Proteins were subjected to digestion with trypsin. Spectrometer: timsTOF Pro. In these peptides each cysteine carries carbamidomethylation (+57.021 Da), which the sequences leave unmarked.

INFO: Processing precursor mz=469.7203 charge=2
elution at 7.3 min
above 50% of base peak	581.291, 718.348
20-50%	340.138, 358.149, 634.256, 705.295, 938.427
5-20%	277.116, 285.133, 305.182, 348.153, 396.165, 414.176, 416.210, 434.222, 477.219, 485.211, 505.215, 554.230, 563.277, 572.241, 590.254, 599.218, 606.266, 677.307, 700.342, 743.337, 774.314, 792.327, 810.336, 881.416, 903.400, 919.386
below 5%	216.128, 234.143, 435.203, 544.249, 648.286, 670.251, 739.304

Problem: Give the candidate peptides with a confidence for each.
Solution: GYHFEASK
Estimated probability: 99%
Alternatives: none close

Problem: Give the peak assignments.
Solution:
y2: 234.143
y3: 305.182
y4: 434.222
y5: 581.291
y6: 718.348
y7: 881.416
b3: 358.149
b4: 505.215
b5: 634.256
b6: 705.295
b7: 792.327
y4-H2O: 416.210
y5-H2O: 563.277
y6-H2O: 700.342
b3-H2O: 340.138
b7-H2O: 774.314
a4: 477.219
a5: 606.266
prec: 938.427
internal FE: 277.116
internal HF: 285.133
internal FEA: 348.153
internal HFE-H2O: 396.165
internal HFE: 414.176
internal HFEA: 485.211

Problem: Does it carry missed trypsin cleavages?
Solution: None.

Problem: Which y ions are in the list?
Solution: y2, y3, y4, y5, y6 and y7.

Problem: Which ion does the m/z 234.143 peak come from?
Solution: Identity of m/z 234.143: y2 - the last 2 residues (SK), charge 1+.